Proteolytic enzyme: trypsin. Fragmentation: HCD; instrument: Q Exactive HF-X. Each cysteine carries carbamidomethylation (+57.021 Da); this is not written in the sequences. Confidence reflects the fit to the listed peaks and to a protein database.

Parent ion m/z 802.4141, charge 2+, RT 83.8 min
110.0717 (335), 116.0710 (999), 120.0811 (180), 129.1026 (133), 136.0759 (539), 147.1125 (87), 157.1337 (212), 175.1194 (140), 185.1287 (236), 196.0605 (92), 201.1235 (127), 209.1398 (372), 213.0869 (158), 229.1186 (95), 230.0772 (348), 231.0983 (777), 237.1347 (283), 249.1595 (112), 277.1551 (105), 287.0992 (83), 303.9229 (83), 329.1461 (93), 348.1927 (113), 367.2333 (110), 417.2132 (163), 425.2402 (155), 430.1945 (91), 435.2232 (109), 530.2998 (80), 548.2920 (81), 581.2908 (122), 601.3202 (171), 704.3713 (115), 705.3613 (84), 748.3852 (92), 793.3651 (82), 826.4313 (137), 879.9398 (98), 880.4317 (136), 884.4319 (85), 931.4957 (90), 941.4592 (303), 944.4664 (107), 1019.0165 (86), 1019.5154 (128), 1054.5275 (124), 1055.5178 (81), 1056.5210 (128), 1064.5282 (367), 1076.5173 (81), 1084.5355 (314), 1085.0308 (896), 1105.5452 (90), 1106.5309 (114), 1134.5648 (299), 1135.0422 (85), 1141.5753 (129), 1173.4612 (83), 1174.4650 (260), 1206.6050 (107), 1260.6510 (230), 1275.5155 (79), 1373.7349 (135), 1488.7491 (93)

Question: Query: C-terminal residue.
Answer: P, proline.

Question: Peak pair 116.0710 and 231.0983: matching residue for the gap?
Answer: Measured gap 115.0273 versus residue mass 115.0269: a match to aspartate (D).

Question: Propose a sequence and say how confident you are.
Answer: ALYSLGSKEDPVLDP
Assignment confidence: 0.99

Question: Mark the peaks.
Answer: y1 = 116.0710; y2 = 231.0983; y10 = 1056.5210; b2 = 185.1287; b3 = 348.1927; b4 = 435.2232; b10 = 1064.5282; b11^2 = 581.2908; b12 = 1260.6510; b13 = 1373.7349; b14 = 1488.7491; y2-H2O = 213.0869; y4-H2O = 425.2402; b4-H2O = 417.2132; b5-H2O = 530.2998; b9-H2O = 931.4957; a2 = 157.1337; Imm-Y = 136.0759

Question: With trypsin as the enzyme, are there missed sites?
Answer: Yes, 1: after K8.

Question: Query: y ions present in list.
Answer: y1, y2 and y10.

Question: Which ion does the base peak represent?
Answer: Ion: y1. m/z: 116.0710. Corresponds to the last residue (P), charge 1+.